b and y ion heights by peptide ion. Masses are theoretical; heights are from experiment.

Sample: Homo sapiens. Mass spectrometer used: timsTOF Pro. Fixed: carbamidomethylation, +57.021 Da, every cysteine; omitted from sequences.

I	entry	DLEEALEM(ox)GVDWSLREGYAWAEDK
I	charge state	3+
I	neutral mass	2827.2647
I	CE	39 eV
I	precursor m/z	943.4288
peak_mz|Int. (%)|Ion
229.118|30|b2
262.140|82|y2
358.161|100|b3
487.203|26|b4
558.241|39|b5
648.299|57|y5
671.325|59|b6
712.844|66|y12^2
800.367|49|b7
805.884|57|y13^2
863.397|38|y14^2
941.442|74|y16^2
947.403|29|b8
1014.960|32|y17^2
1079.481|32|y18^2
1136.023|57|y19^2
1236.063|29|y21^2
1300.584|71|y22^2

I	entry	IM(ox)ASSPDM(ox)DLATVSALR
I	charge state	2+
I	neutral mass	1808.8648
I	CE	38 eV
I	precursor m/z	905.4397
peak_mz|Int. (%)|Ion
261.127|52|b2
288.203|37|y2
332.164|37|b3
359.240|42|y3
419.196|100|b4
446.272|43|y4
506.228|46|b5
545.341|43|y5
646.388|4|y6
717.425|12|y7
718.308|5|b7
830.509|55|y8
980.370|22|b9
1092.572|44|y10
1164.491|30|b11
1304.651|40|y12
1364.607|23|b13
1391.683|24|y13

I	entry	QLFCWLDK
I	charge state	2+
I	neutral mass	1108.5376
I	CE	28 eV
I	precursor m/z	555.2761
peak_mz|Int. (%)|Ion
262.140|77|y2
375.224|72|y3
389.218|80|b3
561.303|35|y4
721.334|100|y5
868.402|78|y6
981.486|20|y7

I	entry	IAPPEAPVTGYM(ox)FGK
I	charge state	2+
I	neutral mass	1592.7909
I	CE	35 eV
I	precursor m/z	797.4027
peak_mz|Int. (%)|Ion
282.181|58|b3
351.203|34|y3
379.234|31|b4
508.277|42|b5
579.314|100|b6
718.323|21|y6
775.435|48|b8
819.371|81|y7
1015.492|39|y9
1086.529|16|y10
1215.571|51|y11
1312.624|5|y12
1409.677|26|y13

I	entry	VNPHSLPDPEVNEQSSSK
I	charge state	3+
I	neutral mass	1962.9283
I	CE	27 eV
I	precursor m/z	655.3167
peak_mz|Int. (%)|Ion
234.145|32|y2
390.180|50|y7^2
430.717|61|b8^2
439.714|54|y8^2
448.230|67|b4
479.243|96|b9^2
535.262|42|b5
536.267|20|y5
543.764|51|b10^2
552.762|100|y10^2
593.299|59|b11^2
648.346|49|b6
650.320|27|b12^2
658.802|65|y12^2
665.310|40|y6
714.841|51|b13^2
745.399|48|b7
779.353|61|y7
860.426|33|b8
875.916|64|y16^2
878.421|36|y8
1007.464|33|y9
1086.521|45|b10
1104.517|34|y10

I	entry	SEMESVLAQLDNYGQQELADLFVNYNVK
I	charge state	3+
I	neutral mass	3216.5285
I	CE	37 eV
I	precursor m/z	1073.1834
peak_mz|Int. (%)|Ion
348.122|68|b3
360.224|39|y3
477.165|44|b4
564.197|34|b5
591.811|81|y10^2
637.330|68|y5
648.353|45|y11^2
663.265|49|b6
712.875|79|y12^2
736.399|100|y6
776.349|40|b7
847.387|32|b8
869.444|91|y15^2
883.467|35|y7
975.445|88|b9
996.551|13|y8
1065.510|65|y18^2
1088.529|52|b10
1111.578|70|y9
1122.053|57|y19^2
1182.615|21|y10
1186.082|93|y20^2
1221.600|28|y21^2
1317.599|23|b12

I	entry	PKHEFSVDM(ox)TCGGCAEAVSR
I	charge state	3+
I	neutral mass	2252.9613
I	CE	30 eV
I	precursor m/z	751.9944
peak_mz|Int. (%)|Ion
262.151|56|y2
363.214|40|b3
413.216|100|b7^2
432.257|45|y4
492.257|65|b4
544.247|43|b9^2
561.299|5|y5
594.771|41|b10^2
632.336|45|y6
639.325|48|b5
674.787|35|b11^2
703.297|48|b12^2
715.279|58|y13^2
726.357|42|b6
731.808|66|b13^2
792.367|12|y7
825.425|23|b7
847.342|33|b15^2
849.388|40|y8
881.863|44|y16^2
906.410|31|y9
940.452|49|b8
947.382|38|b17^2
1066.440|28|y10
1167.488|36|y11

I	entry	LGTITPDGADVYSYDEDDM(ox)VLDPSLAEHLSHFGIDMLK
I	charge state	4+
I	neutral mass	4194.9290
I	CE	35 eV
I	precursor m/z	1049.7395
peak_mz|Int. (%)|Ion
272.160|45|b3
385.245|35|b4
486.292|45|b5
649.340|69|y11^2
698.372|63|b7
755.393|38|b8
897.964|100|y16^2
941.457|58|b10
955.477|50|y17^2
1012.019|34|y18^2
1040.526|40|b11
1047.529|84|y9
1061.554|40|y19^2
1203.589|71|b12
1290.621|82|b13

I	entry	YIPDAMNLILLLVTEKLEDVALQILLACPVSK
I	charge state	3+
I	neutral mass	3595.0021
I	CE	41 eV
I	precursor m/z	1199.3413
peak_mz|Int. (%)|Ion
277.155|88|b2
430.266|47|y4
560.271|63|b5
590.297|29|y5
656.886|84|y12^2
661.334|43|y6
706.421|31|y13^2
774.418|100|y7
805.355|40|b7
887.502|25|y8
1000.586|27|y9
1144.607|26|b10
1178.148|46|b21^2
1234.690|24|b22^2
1355.261|32|b24^2

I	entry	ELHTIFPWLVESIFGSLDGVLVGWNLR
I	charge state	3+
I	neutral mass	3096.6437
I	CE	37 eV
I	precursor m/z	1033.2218
peak_mz|Int. (%)|Ion
288.203|50|y2
402.246|54|y3
419.727|31|b7^2
481.241|18|b4
512.766|35|b8^2
569.308|25|b9^2
588.325|17|y4
594.325|40|b5
618.842|54|b10^2
621.354|23|y11^2
645.347|100|y5
664.870|32|y12^2
683.364|32|b11^2
693.380|30|y13^2
726.880|60|b12^2
741.393|21|b6
744.415|38|y6
766.915|27|y14^2
783.422|36|b13^2
823.457|11|y15^2
838.446|15|b7
856.956|44|b14^2
857.499|98|y7
866.973|27|y16^2
885.467|39|b15^2
928.983|48|b16^2
956.568|30|y8
985.525|33|b17^2
1013.589|32|y9
1024.525|7|b8
1037.570|14|y19^2
1043.038|14|b18^2
1071.549|29|b19^2
1121.083|21|b20^2
1128.616|23|y10
1130.610|21|y20^2
1137.609|22|b9
1177.625|34|b21^2
1179.136|11|y21^2
1227.159|22|b22^2
1236.678|12|b10
1241.700|6|y11
1255.670|22|b23^2
1328.732|27|y12
1385.754|13|y13
1532.822|18|y14
1565.836|12|b13

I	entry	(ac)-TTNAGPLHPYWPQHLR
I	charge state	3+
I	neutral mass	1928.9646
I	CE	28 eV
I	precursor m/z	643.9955
peak_mz|Int. (%)|Ion
288.203|18|y2
325.690|38|y5^2
359.156|100|b3
425.262|28|y3
430.193|57|b4
548.788|60|y8^2
553.320|41|y4
584.267|34|b6
617.317|52|y9^2
650.373|53|y5
673.859|46|y10^2
722.386|45|y11^2
750.897|43|y12^2
786.415|79|y13^2
834.410|27|b8
836.453|37|y6
843.437|72|y14^2
893.960|56|y15^2
999.516|19|y7
1094.526|33|b10
1096.569|18|y8
1233.628|24|y9

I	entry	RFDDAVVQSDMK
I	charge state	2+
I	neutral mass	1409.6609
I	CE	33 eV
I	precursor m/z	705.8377
peak_mz|Int. (%)|Ion
278.153|13|y2
304.177|6|b2
393.180|10|y3
419.204|17|b3
480.212|8|y4
534.231|28|b4
605.268|11|b5
608.271|6|y5
704.336|18|b6
707.339|100|y6
803.405|24|b7
806.408|4|y7
877.445|11|y8
931.463|7|b8
992.472|5|y9
1018.495|7|b9
1107.499|2|y10
1133.522|10|b10
1254.567|2|y11
1264.563|4|b11